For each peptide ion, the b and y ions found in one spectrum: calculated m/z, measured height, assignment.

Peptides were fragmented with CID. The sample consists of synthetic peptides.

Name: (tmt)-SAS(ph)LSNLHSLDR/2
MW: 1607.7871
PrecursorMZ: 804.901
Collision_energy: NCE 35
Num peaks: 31
290.1459 70 y2
317.2022 150 b1
370.7061 70 y6^2
388.2393 250 b2
403.2299 100 y3
427.7276 20 y7^2
471.2436 30 y8^2
490.2620 450 y4
527.7856 160 y9^2
555.2377 110 b3
560.2735 70 b8^2
603.7895 140 b9^2
611.2848 110 y10^2
627.3209 659 y5
646.8033 40 y11^2
660.3315 90 b10^2
668.3218 150 b4
717.8450 250 b11^2
740.4050 669 y6
755.3538 400 b5
854.4479 380 y7
869.3967 140 b6
941.4799 480 y8
982.4808 250 b7
1054.5640 999 y9
1119.5397 310 b8
1206.5718 20 b9
1221.5624 130 y10
1292.5995 50 y11
1319.6558 60 b10
1434.6827 569 b11

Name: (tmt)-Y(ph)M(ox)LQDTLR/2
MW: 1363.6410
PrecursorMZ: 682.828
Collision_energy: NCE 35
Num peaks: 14
288.2030 70 y2
373.2138 20 y6^2
389.2507 999 y3
473.1999 70 b1
504.2776 170 y4
620.2353 70 b2
632.3362 120 y5
733.3193 90 b3
745.4203 30 y6
861.3779 180 b4
892.4557 30 y7
976.4048 819 b5
1077.4525 30 b6
1190.5366 60 b7

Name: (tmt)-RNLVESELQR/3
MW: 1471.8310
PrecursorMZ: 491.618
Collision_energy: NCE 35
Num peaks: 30
175.1190 160 y1
193.6393 80 b1^2
250.6608 180 b2^2
273.1557 10 y4^2
303.1775 60 y2
307.2028 180 b3^2
316.6718 10 y5^2
356.7370 160 b4^2
381.1931 30 y6^2
386.2713 50 b1
416.2616 350 y3
421.2583 569 b5^2
430.7273 20 y7^2
464.7743 250 b6^2
487.2693 40 y8^2
500.3142 20 b2
529.2956 999 b7^2
544.2908 20 y9^2
545.3042 80 y4
585.8376 539 b8^2
613.3983 70 b3
632.3362 390 y5
649.8669 759 b9^2
712.4667 30 b4
761.3788 280 y6
841.5093 20 b5
860.4472 50 y7
973.5313 40 y8
1057.5840 30 b7
1170.6680 20 b8

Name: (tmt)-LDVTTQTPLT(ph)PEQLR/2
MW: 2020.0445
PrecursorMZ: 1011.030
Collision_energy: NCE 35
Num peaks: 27
343.2543 20 b1
416.2616 60 y3
458.2812 220 b2
545.3042 20 y4
557.3496 80 b3
642.3569 999 y5
658.3973 60 b4
732.8583 20 y12^2
759.4450 80 b5
782.3925 20 y13^2
823.3710 110 y6
839.9060 20 y14^2
887.5035 180 b6
936.4550 100 y7
988.5513 689 b7
1033.5078 160 y8
1085.6040 20 b8
1134.5554 50 y9
1198.6881 80 b9
1262.6140 30 y10
1363.6617 20 y11
1464.7094 20 y12
1563.7778 100 y13
1605.7975 20 b12
1678.8048 20 y14
1733.8560 10 b13
1846.9401 20 b14

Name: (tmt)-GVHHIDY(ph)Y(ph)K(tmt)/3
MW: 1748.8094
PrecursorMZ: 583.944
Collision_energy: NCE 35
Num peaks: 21
287.1917 40 b1
330.6926 699 b4^2
376.2757 280 y1
386.2601 150 b2
387.2346 390 b5^2
431.6712 80 y3^2
444.7481 779 b6^2
489.1846 120 y4^2
523.3190 999 b3
545.7267 480 y5^2
566.2629 260 b7^2
614.2561 509 y6^2
619.3054 130 y2
660.3779 310 b4
682.7856 50 y7^2
687.7778 110 b8^2
773.4620 70 b5
862.3351 380 y3
888.4889 20 b6
977.3620 549 y4
1090.4460 150 y5

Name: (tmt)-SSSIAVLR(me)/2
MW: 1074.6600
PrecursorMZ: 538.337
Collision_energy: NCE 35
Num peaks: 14
189.1346 290 y1
302.2187 50 y2
317.2022 100 b1
401.2871 30 y3
404.2343 60 b2
472.3242 80 y4
491.2663 120 b3
585.4083 70 y5
604.3503 240 b4
672.4403 110 y6
675.3875 669 b5
759.4723 210 y7
774.4559 999 b6
887.5400 529 b7

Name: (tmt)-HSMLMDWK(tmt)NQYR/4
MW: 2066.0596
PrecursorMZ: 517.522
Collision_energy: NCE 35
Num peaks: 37
169.5948 10 y2^2
175.1190 30 y1
184.1182 10 b1^2
227.6342 70 b2^2
293.1544 120 b3^2
313.1854 10 y5^3
338.1823 40 y2
349.6965 260 b4^2
367.2291 130 b1
375.2119 80 y6^3
413.5542 30 y7^3
415.2167 50 b5^2
454.2611 170 b2
457.2343 100 y8^3
466.2408 70 y3
469.2745 120 y5^2
472.7302 210 b6^2
494.9290 170 y9^3
496.6016 150 b8^3
534.6160 20 b9^3
538.6092 30 y10^3
562.3141 340 y6^2
565.7698 50 b7^2
567.6199 80 y11^3
577.3021 50 b10^3
580.2838 110 y4
585.3016 300 b3
619.8276 959 y7^2
631.6566 90 b11^3
685.3478 999 y8^2
698.3857 260 b4
741.8899 779 y9^2
744.3988 30 b8^2
807.4101 50 y10^2
829.4262 20 b5
850.9261 20 y11^2
944.4531 20 b6